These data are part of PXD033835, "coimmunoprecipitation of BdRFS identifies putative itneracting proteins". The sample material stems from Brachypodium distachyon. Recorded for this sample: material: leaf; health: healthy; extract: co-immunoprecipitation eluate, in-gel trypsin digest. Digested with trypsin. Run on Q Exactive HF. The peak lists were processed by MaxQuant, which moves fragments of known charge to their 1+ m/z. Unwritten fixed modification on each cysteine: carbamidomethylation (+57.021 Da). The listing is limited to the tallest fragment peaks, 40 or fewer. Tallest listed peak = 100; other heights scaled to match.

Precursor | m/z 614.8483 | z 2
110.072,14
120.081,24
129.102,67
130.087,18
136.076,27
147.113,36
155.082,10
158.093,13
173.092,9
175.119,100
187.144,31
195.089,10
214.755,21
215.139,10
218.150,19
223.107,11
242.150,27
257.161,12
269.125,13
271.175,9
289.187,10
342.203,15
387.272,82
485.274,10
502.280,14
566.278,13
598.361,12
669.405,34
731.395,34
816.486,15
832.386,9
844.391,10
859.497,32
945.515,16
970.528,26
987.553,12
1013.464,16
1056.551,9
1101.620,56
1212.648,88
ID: GAIQKAEELAAK - 99%
Modified residues: none; Precursor error: -0.2 ppm; Intensity explained: 30%; Bonds covered: 6 of 11; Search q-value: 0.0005; Observed mass: 1227.682 Da; Stretches of unproven order: G1-I3, A6-L9
Peak annotations: 147.113 -> y1 +K; 218.150 -> y2 +A; 289.187 -> y3 +A; 731.395 -> y7; 859.497 -> y8 +K; 987.553 -> y9 +Q; 242.150 -> b3 +GAI; 129.102 -> y1-H2O; 130.087 -> y1-NH3; 271.175 -> y3-H2O; 970.528 -> y9-NH3; 485.274 -> y9-H2O++